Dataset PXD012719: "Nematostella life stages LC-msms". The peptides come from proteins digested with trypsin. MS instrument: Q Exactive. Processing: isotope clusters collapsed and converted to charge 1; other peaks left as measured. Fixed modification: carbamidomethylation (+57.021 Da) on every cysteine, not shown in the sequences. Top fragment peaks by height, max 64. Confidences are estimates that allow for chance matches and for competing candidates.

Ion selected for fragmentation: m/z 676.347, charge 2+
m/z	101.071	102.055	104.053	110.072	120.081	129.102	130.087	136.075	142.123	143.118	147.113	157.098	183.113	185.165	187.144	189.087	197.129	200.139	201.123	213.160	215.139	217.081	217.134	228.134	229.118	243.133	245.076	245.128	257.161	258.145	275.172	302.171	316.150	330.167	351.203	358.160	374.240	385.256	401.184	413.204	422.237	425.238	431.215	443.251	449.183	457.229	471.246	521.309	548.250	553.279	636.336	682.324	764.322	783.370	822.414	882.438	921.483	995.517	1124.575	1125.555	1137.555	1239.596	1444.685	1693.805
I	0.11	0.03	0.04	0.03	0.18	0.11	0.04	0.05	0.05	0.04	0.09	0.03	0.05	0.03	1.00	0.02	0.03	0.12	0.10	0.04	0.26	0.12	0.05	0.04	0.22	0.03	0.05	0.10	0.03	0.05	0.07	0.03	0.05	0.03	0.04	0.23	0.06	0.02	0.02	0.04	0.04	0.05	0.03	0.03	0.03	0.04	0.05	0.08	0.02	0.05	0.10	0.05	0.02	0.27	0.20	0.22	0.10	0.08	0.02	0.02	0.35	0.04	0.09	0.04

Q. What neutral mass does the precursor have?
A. M = (m/z − 1.00728) × 2 = 1350.679 Da.

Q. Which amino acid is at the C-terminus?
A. Lysine (K).

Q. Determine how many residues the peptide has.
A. It has 11 residues.

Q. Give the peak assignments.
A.
  187.14 a2
  1137.56 y9
  215.14 b2
  229.12 EV internal
  822.41 y6
  120.08 F immonium
  200.14 VQ-CO internal
  217.08 SE internal
  101.07 Q immonium
  129.10 y1-H2O
  201.12 IS internal
  921.48 y7
  636.34 y5
  147.11 y1
  521.31 y4
  275.17 y2
  374.24 y3
  258.15 y2-NH3
  316.15 SEV internal
  183.11 IS-H2O internal
  130.09 y1-NH3
  228.13 VQ internal
  413.20 b4-H2O
  102.06 E immonium
  257.16 y2-H2O
  431.22 b4
  302.17 b3
  330.17 ISE internal
  449.18 WDF internal
  197.13 b2-H2O
  189.09 SE-CO internal
  548.25 VWDF internal
  401.18 VWD internal

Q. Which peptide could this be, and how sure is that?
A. TISEVWDFVQK
Chance of being right: 0.99
Close rivals: none close

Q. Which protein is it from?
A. Nucleophosmin (NEMVEDRAFT_v1g241784, A7RZK8), residues 349 to 359.

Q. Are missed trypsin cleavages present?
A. No.

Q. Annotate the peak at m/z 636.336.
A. Peak at m/z 636.336, assigned y5: the last 5 residues (DFVQK), charge 1+.